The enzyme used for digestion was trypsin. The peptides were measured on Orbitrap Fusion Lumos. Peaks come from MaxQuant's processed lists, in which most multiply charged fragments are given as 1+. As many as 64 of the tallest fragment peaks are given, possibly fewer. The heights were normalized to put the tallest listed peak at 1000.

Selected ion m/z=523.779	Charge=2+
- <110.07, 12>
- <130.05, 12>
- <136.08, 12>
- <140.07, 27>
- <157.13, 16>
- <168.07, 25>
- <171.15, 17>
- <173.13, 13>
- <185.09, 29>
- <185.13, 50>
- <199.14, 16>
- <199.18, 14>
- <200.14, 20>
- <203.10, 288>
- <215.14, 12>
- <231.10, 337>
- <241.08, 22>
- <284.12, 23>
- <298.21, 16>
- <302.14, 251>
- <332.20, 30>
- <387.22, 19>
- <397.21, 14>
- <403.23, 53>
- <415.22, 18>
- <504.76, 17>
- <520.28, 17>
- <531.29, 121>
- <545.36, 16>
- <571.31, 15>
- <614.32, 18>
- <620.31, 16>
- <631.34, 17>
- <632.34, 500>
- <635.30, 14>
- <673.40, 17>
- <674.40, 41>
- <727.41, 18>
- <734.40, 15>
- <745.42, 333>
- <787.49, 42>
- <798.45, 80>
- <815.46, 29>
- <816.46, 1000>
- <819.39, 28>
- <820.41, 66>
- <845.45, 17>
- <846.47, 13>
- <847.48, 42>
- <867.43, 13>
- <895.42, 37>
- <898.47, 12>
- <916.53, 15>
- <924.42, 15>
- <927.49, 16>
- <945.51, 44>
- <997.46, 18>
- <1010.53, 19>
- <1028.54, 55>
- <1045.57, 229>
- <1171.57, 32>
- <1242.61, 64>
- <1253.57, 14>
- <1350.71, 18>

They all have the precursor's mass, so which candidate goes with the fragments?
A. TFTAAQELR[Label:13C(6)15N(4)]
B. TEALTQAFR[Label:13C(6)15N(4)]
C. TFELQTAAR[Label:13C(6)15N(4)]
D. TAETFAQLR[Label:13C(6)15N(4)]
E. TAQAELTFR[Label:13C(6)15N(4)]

B, i.e. TEALTQAFR[Label:13C(6)15N(4)]. The counts of b and y ions that match are 5 for A, 11 for B, 3 for C, 5 for D and 4 for E.

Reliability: 0.99
Peaks accounted for: 185.13 (y1); 203.10 (a2); 215.14 (LT internal); 231.10 (b2); 284.12 (b3-H2O); 302.14 (b3); 332.20 (y2); 387.22 (a4); 397.21 (b4-H2O); 403.23 (y3); 415.22 (b4); 531.29 (y4); 632.34 (y5); 727.41 (y6-H2O); 745.42 (y6); 798.45 (y7-H2O); 816.46 (y7); 927.49 (y8-H2O); 945.51 (y8)